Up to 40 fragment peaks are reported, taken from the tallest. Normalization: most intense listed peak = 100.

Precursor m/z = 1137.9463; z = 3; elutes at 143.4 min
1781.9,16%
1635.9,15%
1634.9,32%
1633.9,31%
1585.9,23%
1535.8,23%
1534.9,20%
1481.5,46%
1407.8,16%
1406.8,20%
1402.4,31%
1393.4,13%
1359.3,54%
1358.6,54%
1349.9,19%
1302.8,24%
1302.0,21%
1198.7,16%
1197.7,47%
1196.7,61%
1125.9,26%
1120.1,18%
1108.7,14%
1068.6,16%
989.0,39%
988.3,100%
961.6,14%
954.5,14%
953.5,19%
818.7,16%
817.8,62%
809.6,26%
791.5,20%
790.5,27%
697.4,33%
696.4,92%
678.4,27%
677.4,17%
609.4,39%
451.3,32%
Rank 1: [+304.2071]-SATLLYDQPLQ[+0.9840]VFTGSSSSSDLISGTK[+304.2071] - likely or [+304.2071]-SATLLYDQ[+0.9840]PLQVFTGSSSSSDLISGTK[+304.2071] - unlikely
Source protein: Erbin (ERBIN, Q96RT1); Residues: 915-941; Species: Homo sapiens
Explained peaks for the first candidate:
- y_4, 696.4
- b_8, 1196.7
- b_23++, 1358.6
- b_8 13C, 1197.7
- b_26++, 1481.5
- y_3, 609.4
- y_4 13C, 697.4
- y_1, 451.3
- b_24++, 1402.4
- y_4-H2O, 678.4
- b_5, 790.5
- y_5, 809.6
- b_11, 1535.8
- b_22++, 1302.0
- b_10, 1406.8
- b_23-H2O++, 1349.9
- b_6, 953.5
- b_4, 677.4
- b_13, 1781.9
- b_10 13C, 1407.8
- b_7, 1068.6
- y_19++, 1108.7
- b_15-H2O++, 961.6
- b_6 13C, 954.5
- b_24-H2O++, 1393.4

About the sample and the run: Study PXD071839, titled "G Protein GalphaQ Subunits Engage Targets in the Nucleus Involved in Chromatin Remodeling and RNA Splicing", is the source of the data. Sampled organism(s): Homo sapiens. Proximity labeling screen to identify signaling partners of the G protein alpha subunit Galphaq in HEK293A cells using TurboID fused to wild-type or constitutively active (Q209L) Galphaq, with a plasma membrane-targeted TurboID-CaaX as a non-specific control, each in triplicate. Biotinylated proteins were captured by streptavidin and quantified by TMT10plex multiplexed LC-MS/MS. Experimental condition: strain: HEK293A; material: cells; extract: streptavidin pulldown of biotinylated proteins; multiplexed conditions: Galphaq(Q209L)-TurboID, Galphaq(wild type)-TurboID, TurboID-CaaX control. Digestion enzyme: trypsin. How were the spectra acquired? On Orbitrap Fusion, using CID. Low-resolution MS/MS; allow 0.5 m/z on fragment masses.